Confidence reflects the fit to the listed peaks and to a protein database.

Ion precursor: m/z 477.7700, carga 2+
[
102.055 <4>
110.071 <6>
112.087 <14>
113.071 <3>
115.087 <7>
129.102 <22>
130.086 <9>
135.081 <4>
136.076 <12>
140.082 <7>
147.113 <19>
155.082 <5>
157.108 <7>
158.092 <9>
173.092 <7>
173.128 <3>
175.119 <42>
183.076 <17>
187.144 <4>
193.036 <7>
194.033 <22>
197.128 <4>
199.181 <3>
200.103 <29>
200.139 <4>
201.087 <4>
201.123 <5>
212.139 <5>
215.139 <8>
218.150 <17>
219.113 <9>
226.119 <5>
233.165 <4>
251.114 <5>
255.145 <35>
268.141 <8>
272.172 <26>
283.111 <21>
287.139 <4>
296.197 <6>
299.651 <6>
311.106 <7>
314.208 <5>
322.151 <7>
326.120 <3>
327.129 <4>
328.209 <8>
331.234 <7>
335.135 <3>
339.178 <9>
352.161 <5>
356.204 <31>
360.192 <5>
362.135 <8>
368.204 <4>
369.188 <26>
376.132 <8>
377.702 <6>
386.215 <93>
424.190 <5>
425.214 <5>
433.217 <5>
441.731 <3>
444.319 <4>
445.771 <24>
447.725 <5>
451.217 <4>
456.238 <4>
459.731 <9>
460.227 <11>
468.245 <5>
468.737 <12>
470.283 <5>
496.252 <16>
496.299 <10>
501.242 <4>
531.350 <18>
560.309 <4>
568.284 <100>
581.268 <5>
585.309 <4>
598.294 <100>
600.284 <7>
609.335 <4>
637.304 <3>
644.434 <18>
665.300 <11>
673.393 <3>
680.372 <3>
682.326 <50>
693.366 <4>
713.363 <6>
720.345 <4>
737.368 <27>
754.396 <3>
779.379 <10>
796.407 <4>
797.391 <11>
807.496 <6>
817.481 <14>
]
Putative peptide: M(ox)YLSLIAK
Posterior probability: 0.90
Modified residues: oxidation on M1
Chemical formula: C44H75N9O12S
Calculated mass: 953.5256 Da
Precursor mass error: -0.1 ppm
Matched intensity: 17%
Cleavages seen: 7 of 7
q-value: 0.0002
Source protein: Plakophilin-2 (PKP2, Q99959)
Position in protein: 685-692
Order not fixed by the main ion series: none
Fragment matches:
y1-H2O: 129.10
y1-NH3: 130.09
imm Y: 136.08
y1: 147.11
y2-H2O: 200.14
y2-NH3: 201.12
y2: 218.15
a2: 283.11
b2: 311.11
y3-NH3: 314.21
y3: 331.23
b3-CH4SO: 360.19
b3: 424.19
y4: 444.32
p-CH4SO^2: 445.77
y5: 531.35
b5-CH4SO: 560.31
y6: 644.43
b6-CH4SO: 673.39
y7: 807.50

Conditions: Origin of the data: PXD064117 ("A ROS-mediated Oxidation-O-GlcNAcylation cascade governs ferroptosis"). Taxonomy: Homo sapiens. Sample conditions: material: gel band of OGT protein; extract: SDS-PAGE in-gel trypsin digest. Protein cleavage by trypsin. Which instrument and fragmentation? Orbitrap Fusion Lumos and HCD.